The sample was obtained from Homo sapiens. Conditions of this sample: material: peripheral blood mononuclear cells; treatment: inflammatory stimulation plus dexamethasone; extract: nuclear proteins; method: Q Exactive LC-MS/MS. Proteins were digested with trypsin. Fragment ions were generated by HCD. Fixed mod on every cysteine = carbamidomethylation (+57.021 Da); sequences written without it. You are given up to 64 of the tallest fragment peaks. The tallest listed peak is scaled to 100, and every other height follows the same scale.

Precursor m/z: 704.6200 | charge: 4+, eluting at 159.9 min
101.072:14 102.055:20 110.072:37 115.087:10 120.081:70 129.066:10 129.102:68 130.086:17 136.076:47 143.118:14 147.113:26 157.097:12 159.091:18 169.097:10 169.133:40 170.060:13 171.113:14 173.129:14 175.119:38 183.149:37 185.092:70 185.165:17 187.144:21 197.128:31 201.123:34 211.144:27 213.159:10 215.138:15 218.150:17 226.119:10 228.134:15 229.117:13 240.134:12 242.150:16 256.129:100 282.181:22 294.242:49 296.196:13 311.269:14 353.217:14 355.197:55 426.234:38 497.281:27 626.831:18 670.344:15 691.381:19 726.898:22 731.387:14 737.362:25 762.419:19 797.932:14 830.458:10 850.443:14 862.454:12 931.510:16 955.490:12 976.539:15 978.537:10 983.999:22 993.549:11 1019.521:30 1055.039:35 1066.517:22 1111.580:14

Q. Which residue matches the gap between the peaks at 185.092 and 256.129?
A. A difference of 71.037 is observed; it matches alanine (A), residue mass 71.037.

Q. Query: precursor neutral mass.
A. The expression (m/z − 1.00728) × 4 evaluates to 2814.451 Da.

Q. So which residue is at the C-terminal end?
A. Arginine (R).

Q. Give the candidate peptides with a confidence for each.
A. (ac)-AAAVAAPLAAGGEEAAATTSVPGSPGLPGRR - confident, 99%

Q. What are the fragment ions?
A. y1 at 175.119; y3^3 at 130.086; y10 at 993.549; y14^2 at 691.381; y15^2 at 726.898; y16^2 at 762.419; y17^2 at 797.932; y18^2 at 862.454; y20^2 at 955.490; y21^2 at 983.999; y22^2 at 1019.521; y23^2 at 1055.039; y24^2 at 1111.580; b2 at 185.092; b3 at 256.129; b4 at 355.197; b5 at 426.234; y10-17 at 976.539; a2 at 157.097; a3 at 228.134; internal AAP at 240.134; internal AAV at 242.150; internal APL at 282.181; internal AAPL at 353.217; imm E at 102.055

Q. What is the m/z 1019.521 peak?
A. m/z 1019.521 = y22^2; the last 22 residues (AGGEEAAATTSVPGSPGLPGRR), charge 2+.